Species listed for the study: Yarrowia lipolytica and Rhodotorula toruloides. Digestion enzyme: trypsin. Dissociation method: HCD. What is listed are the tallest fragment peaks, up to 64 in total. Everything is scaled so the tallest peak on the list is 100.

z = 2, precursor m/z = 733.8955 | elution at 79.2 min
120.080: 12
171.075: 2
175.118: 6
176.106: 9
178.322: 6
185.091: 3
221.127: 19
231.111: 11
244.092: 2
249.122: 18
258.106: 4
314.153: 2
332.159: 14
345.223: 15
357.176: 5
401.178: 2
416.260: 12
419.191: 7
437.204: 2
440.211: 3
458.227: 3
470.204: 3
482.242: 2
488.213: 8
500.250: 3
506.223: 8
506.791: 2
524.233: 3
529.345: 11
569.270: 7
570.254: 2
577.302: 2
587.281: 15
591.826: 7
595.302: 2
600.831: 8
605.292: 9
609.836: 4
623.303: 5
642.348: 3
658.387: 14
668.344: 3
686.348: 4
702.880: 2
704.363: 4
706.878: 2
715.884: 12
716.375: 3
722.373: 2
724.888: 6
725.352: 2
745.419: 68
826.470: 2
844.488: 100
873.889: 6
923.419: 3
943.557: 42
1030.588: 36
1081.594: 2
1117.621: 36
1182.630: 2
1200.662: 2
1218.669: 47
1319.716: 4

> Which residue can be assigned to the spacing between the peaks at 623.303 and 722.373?
It works out to 99.070, which fits valine (V) (residue mass 99.068).

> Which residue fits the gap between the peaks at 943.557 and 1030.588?
Subtraction gives 87.031, which matches the residue mass of serine (S) (87.032).

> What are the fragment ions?
* 844.488 = y(8)
* 745.419 = y(7)
* 1218.669 = y(12)
* 943.557 = y(9)
* 1030.588 = y(10)
* 1117.621 = y(11)
* 221.127 = a(2)
* 249.122 = b(2)
* 345.223 = y(3)
* 332.159 = b(3)-H2O
* 658.387 = y(6)
* 416.260 = y(4)
* 120.080 = Imm-F
* 231.111 = b(2)-H2O
* 529.345 = y(5)
* 605.292 = b(6)-H2O
* 506.223 = b(5)-H2O
* 600.831 = y(12)-H2O(2+)
* 419.191 = b(4)-H2O
* 175.118 = y(1)
* 724.888 = precursor-H2O(2+)
* 623.303 = b(6)
* 1319.716 = y(13)
* 704.363 = b(7)-H2O
* 609.836 = y(12)(2+)
* 524.233 = b(5)
* 437.204 = b(4)
* 1200.662 = y(12)-H2O
* 826.470 = y(8)-H2O
* 722.373 = b(7)
* 506.791 = y(10)-H2O(2+)

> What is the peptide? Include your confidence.
1. FTTSSVVSELAGLR: secure

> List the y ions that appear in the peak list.
y1, y3, y4, y5, y6, y7, y8, y9, y10, y11, y12 and y13.